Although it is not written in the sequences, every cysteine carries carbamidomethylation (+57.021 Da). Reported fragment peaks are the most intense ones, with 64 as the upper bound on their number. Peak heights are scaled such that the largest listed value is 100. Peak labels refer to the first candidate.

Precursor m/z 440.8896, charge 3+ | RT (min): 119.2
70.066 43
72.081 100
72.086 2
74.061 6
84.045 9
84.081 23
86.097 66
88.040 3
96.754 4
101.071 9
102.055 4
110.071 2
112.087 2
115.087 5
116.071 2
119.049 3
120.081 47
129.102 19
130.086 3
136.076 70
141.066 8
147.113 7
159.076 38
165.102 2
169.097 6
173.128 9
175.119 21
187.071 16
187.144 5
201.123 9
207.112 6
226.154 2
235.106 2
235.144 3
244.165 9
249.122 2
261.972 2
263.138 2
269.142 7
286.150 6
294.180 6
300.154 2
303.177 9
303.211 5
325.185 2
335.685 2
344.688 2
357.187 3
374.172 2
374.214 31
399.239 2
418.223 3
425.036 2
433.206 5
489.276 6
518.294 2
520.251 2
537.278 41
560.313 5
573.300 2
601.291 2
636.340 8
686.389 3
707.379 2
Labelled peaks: imm E-H2O (84.045), imm K-NH3 (84.081), imm L/I (86.097), a1 (88.040), imm Q (101.071), imm E (102.055), imm R-NH3 (112.087), imm F (120.081), a2 (159.076), y1 (175.119), b2 (187.071), internal ADL (300.154), y2 (303.211), y6-H2O++ (335.685), y6++ (344.688), y7++ (418.223), y4 (489.276), y5 (560.313)
Ranking: {"DAADLFQAGEKR": "99%"}
Molecular formula: C56H89N17O20
Calculated mass: 1319.6470 Da
Mass error: -0.0 ppm
Explained intensity: 36%
Bonds covered: 7 of 11
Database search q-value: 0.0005
Neutral mass: 1319.647 Da
Order taken from the database: D1-A2, A3-L5, G9-E10

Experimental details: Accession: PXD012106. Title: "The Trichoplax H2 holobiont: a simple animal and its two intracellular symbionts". Sample species: Trichoplax sp. H2. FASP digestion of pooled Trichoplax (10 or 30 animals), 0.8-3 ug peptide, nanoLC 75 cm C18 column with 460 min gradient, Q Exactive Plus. Protease for the digest: trypsin. The data were collected using HCD fragmentation.